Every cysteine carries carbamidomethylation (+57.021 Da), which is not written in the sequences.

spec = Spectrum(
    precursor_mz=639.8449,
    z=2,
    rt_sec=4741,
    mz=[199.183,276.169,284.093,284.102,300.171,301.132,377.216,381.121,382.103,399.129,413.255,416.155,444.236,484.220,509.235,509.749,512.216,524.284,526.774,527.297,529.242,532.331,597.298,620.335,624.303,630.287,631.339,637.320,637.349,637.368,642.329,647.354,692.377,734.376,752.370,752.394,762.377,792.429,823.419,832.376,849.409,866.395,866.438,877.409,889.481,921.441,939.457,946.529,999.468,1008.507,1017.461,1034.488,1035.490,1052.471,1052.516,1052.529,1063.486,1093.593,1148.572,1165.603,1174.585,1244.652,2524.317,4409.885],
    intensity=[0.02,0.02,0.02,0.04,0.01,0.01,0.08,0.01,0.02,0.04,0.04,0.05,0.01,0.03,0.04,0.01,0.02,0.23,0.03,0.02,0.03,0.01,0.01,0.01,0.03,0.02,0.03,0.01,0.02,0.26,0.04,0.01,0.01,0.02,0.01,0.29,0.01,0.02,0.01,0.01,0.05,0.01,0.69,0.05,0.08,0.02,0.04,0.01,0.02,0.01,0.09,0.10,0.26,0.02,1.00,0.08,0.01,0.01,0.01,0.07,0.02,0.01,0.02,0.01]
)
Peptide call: LIWNDLFTTR
Reliability: 99%
Mods: none | Chemical formula: C60H91N15O16 | Mass error: -1.2 ppm | Backbone bonds with an ion: 8 of 9 | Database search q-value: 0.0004
Identified fragments: 1052.52 -> y8; 866.44 -> y7; 752.39 -> y6; 637.37 -> y5; 1035.49 -> y8-NH3; 524.28 -> y4; 377.22 -> y3; 1165.60 -> y9; 849.41 -> y7-NH3; 416.16 -> int WND; 642.33 -> b5; 413.26 -> b3; 529.24 -> int IWND; 631.34 -> prec-NH3^2; 734.38 -> y6-H2O; 527.30 -> b4; 199.18 -> a2; 276.17 -> y2; 620.34 -> y5-NH3; 1148.57 -> y9-NH3; 301.13 -> int WN; 300.17 -> int IW

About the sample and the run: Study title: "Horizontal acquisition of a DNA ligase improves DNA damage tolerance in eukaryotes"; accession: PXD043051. organism=Adineta vaga. The sample: material: whole animal soluble protein extract. Proteolysis: trypsin. The instrument in this experiment was timsTOF Pro.